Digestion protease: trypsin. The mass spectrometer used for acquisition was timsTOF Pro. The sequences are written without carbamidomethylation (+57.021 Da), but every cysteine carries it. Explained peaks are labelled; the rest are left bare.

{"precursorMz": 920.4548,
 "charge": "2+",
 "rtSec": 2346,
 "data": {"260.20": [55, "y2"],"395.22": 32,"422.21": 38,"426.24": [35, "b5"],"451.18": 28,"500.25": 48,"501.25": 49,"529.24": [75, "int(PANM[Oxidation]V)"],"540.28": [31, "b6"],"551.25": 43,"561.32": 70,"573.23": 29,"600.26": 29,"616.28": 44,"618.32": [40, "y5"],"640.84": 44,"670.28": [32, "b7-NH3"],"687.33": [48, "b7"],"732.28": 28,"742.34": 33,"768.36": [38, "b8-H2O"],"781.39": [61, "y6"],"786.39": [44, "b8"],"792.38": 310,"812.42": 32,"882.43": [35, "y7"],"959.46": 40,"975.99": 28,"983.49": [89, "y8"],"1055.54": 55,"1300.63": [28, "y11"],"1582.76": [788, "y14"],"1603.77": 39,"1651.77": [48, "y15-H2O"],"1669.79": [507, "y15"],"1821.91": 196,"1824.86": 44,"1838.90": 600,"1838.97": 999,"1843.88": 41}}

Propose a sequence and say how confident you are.
AVSPANM[Oxidation]VATTYGDWLK - 99%

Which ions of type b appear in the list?
b5, b6, b7 and b8.